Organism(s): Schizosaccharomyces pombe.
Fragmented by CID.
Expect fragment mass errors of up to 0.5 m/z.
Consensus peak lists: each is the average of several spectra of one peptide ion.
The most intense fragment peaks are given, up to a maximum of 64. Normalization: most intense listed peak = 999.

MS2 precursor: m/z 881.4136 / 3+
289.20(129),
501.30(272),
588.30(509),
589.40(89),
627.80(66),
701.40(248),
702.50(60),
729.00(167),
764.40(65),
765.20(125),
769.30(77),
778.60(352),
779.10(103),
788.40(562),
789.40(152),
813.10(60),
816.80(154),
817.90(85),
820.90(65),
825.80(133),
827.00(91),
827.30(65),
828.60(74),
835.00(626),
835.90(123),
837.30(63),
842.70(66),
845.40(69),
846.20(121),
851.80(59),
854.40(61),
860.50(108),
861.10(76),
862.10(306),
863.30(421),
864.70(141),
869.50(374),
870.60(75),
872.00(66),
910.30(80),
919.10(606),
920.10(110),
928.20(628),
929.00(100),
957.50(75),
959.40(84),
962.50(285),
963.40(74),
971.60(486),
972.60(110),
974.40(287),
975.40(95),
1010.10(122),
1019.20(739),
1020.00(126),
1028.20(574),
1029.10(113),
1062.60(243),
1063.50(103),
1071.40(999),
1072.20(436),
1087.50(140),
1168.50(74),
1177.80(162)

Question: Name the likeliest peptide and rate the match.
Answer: GEC(cam)THQFVGHTSDVLSVSISPDNR (confident)

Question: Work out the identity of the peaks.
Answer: 289.20 is y2; 501.30 is y4; 588.30 is y5; 701.40 is y6; 788.40 is y7; 974.40 is y9; 1087.50 is y10; 842.70 is y16 2+; 860.50 is b7; 959.40 is b8; 627.80 is b11 2+; 729.00 is b13 2+; 778.60 is b14 2+; 835.00 is b15 2+; 928.20 is b17 2+; 971.60 is b18 2+; 1028.20 is b19 2+; 1071.40 is b20 2+; 1177.80 is b22 2+; 957.50 is y9-NH3; 769.30 is b14-H2O 2+; 919.10 is b17-H2O 2+; 962.50 is b18-H2O 2+; 1019.20 is b19-H2O 2+; 1062.60 is b20-H2O 2+; 869.50 is b16-H2O 2+ or y8-H2O; 589.40 is y5 isotope; 702.50 is y6 isotope; 789.40 is y7 isotope; 975.40 is y9 isotope